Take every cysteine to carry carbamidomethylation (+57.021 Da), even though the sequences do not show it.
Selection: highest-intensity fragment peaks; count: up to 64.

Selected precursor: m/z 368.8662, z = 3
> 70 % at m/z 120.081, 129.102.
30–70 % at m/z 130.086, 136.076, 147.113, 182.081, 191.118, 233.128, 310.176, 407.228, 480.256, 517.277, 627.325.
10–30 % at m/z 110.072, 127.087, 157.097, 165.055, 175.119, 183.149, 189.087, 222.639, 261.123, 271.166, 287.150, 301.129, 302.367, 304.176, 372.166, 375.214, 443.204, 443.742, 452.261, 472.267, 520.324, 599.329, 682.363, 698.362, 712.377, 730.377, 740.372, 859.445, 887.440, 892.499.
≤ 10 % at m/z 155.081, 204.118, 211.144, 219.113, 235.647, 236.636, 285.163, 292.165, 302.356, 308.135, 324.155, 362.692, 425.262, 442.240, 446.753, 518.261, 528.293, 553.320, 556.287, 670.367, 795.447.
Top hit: AFRPPEPYK
Probability: 99%
Lower-ranked matches: none
Modified residues: none
Theoretical neutral mass: 1103.5764 Da
Mass error: +0.4 ppm
Backbone bonds with an ion: 8 of 8
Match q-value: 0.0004
Protein: Large ribosomal subunit protein uL6 (rplF, Q5ZYM8)
Observed mass: 1103.577 Da
Residues whose order the peaks leave open: none
Fragment annotation:
120.081 immonium F
129.102 y1-H2O
407.228 y3
147.113 y1
191.118 a2
136.076 immonium Y
233.128 int. PY-CO
480.256 int. RPPE
130.086 y1-NH3
310.176 y2
517.277 y8++
443.742 y7++
375.214 b3
304.176 int. FR
472.267 b4
261.123 int. PY
730.377 y6
698.362 b6
236.636 b4++
324.155 int. PPE
204.118 y3++
518.261 y4-H2O
219.113 b2
292.165 y2-H2O
285.163 b5++
670.367 a6

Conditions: Sample source (organism): Legionella pneumophila. Digestion: trypsin. Instrument used: Q Exactive. Fragmentation used: HCD.